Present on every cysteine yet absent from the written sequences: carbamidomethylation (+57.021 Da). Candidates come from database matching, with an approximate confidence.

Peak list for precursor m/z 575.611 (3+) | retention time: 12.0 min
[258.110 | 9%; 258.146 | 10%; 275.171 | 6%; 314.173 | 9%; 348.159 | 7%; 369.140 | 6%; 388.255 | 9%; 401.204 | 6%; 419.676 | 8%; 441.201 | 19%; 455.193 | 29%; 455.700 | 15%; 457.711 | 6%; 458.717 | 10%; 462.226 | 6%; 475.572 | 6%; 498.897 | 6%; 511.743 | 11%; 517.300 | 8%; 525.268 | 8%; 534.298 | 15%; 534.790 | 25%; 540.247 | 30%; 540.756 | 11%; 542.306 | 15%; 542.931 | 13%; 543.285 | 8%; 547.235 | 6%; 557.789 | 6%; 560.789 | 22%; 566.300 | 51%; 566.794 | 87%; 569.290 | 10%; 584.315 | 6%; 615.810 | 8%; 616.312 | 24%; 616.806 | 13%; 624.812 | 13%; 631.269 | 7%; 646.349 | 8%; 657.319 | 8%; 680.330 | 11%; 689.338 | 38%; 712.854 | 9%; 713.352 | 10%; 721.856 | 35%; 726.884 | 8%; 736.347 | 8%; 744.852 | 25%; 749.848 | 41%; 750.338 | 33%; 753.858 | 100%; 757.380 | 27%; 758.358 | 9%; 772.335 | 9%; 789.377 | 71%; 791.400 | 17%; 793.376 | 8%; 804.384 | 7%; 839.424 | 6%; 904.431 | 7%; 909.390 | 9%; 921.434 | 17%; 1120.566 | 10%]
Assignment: FAEEQAKQM[+15.9949]EELQK
Conf.: very strong, 99%
PTMs: oxidation on M9
Elemental formula: C73H117N19O27S
Calculated monoisotopic mass: 1723.8087 Da
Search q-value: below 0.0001
Precursor neutral mass: 1723.811 Da
Ion assignments:
[258.110 | 9% (internal EQ); 258.146 | 10% (y2-NH3); 275.171 | 6% (y2); 314.173 | 9% (none); 348.159 | 7% (b3); 369.140 | 6% (none); 388.255 | 9% (y3); 401.204 | 6% (none); 419.676 | 8% (none); 441.201 | 19% (none); 455.193 | 29% (none); 455.700 | 15% (none); 457.711 | 6% (none); 458.717 | 10% (none); 462.226 | 6% (none); 475.572 | 6% (none); 498.897 | 6% (none); 511.743 | 11% (none); 517.300 | 8% (y4); 525.268 | 8% (y8^2+); 534.298 | 15% (none); 534.790 | 25% (none); 540.247 | 30% (b9^2+); 540.756 | 11% (none); 542.306 | 15% (none); 542.931 | 13% (none); 543.285 | 8% (none); 547.235 | 6% (none); 557.789 | 6% (none); 560.789 | 22% (y9^2+); 566.300 | 51% (none); 566.794 | 87% (none); 569.290 | 10% (none); 584.315 | 6% (none); 615.810 | 8% (y10-H2O^2+); 616.312 | 24% (none); 616.806 | 13% (none); 624.812 | 13% (y10^2+); 631.269 | 7% (none); 646.349 | 8% (none); 657.319 | 8% (none); 680.330 | 11% (y11-H2O^2+); 689.338 | 38% (y11^2+); 712.854 | 9% (none); 713.352 | 10% (none); 721.856 | 35% (y12-CH4SO^2+); 726.884 | 8% (none); 736.347 | 8% (none); 744.852 | 25% (y12-H2O^2+); 749.848 | 41% (none); 750.338 | 33% (none); 753.858 | 100% (y12^2+); 757.380 | 27% (y13-CH4SO^2+); 758.358 | 9% (none); 772.335 | 9% (none); 789.377 | 71% (y13^2+); 791.400 | 17% (none); 793.376 | 8% (y6); 804.384 | 7% (b7); 839.424 | 6% (none); 904.431 | 7% (none); 909.390 | 9% (none); 921.434 | 17% (y7); 1120.566 | 10% (y9)]

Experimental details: Derived from Myxococcus xanthus DK 1622. Experimental condition: strain: DK1622 background; material: cells. Protease for the digest: trypsin. Precursors were fragmented using HCD; instrument: Orbitrap Exploris 480.